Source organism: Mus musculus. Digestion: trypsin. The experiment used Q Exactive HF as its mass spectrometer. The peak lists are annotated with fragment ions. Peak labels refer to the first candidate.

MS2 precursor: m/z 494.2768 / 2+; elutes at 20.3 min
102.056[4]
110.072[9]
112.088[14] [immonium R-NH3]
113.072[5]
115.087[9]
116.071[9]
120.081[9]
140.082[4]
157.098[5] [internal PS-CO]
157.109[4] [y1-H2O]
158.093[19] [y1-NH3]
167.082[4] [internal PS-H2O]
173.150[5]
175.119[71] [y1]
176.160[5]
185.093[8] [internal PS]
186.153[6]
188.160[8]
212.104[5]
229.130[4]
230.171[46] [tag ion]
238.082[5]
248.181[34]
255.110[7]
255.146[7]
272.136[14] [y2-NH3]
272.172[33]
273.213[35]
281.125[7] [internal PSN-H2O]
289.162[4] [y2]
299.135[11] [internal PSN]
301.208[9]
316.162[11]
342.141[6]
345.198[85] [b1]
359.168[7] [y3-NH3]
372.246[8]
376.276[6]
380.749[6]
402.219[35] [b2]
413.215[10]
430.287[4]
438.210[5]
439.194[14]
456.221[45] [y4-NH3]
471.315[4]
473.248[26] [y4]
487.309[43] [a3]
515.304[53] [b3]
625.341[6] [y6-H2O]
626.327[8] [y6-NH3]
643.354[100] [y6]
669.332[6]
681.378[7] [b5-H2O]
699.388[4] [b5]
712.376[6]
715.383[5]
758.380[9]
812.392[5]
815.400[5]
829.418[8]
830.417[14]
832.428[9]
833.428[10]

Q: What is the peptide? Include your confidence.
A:
- [+229.1629]-N[+0.9840]GIPSNR [0.98]